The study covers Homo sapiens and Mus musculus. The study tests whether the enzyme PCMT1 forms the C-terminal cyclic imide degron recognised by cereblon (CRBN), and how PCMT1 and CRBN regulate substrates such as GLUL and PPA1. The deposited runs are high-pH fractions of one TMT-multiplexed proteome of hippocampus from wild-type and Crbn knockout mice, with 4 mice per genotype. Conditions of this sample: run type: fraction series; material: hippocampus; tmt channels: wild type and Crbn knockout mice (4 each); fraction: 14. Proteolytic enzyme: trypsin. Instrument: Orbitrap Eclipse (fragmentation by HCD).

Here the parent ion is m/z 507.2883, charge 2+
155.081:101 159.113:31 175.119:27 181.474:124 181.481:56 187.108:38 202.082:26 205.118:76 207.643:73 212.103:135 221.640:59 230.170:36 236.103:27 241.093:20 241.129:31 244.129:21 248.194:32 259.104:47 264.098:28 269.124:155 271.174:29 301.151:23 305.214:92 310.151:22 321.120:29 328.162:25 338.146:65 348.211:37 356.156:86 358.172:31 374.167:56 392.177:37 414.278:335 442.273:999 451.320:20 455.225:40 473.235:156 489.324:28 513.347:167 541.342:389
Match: (+304.21)-HVPGGGSV
Match confidence: probable, 95%
Competing matches: none in contention
PTMs: a TMTpro tag on the N-terminus
Explained intensity: 78%
Bonds covered: 4 of 7
Precursor neutral mass: 1012.562 Da
Cleavage: one end was not made by the enzyme
Order not shown by the fragments: P3-G4, S7-V8
Matched peaks: 205.12 = y2 +SV; 473.24 = y6; 442.27 = b1 +(+304.21)-H; 541.34 = b2 +V; 348.21 = b4^2 +PG; 187.11 = y2-H2O; 244.13 = y3-H2O; 301.15 = y4-H2O; 358.17 = y5-H2O; 455.23 = y6-H2O; 414.28 = a1; 513.35 = a2; 155.08 = PG internal; 202.08 = GGS internal; 212.10 = PGG internal; 259.10 = GGGS internal; 269.12 = PGGG internal; 356.16 = PGGGS internal; 305.21 = intact tag